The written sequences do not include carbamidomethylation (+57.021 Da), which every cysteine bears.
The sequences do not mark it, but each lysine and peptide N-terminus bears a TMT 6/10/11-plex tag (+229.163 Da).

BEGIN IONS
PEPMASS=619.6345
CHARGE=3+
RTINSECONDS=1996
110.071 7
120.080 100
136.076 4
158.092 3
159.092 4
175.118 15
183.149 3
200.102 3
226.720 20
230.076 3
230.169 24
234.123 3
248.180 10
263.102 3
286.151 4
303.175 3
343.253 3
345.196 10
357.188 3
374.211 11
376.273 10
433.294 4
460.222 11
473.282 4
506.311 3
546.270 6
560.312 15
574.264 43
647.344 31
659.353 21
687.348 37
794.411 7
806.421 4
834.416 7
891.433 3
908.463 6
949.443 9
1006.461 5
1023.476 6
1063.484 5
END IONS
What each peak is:
immonium F	120.08
y1-NH3	158.09
y1	175.12
int. AQ	200.10
int. DN	230.08
tag ion	230.17
int. FD	263.10
y2-NH3	286.15
y2	303.18
b1	345.20
y3-NH3	357.19
y3	374.21
b2	460.22
y4	473.28
a3	546.27
y5	560.31
b3	574.26
y6	647.34
a4	659.35
b4	687.35
y7	794.41
a5	806.42
b5	834.42
y8-NH3	891.43
b6	949.44
y9-NH3	1006.46
y9	1023.48
b7	1063.48
Ranked matches:
1. N[Deamidated]DNLFDNFSSVAQR (99%)
Matched intensity: 84% | Observed mass: 1855.882 Da | Order taken from the database: none

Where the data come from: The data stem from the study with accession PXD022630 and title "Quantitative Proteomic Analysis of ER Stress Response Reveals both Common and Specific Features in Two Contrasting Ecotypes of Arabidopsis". The sample analysed here came from Arabidopsis thaliana. Conditions of this sample: material: whole seedlings. Proteolysis was carried out with trypsin. Acquisition details: instrument Q Exactive, fragmentation HCD.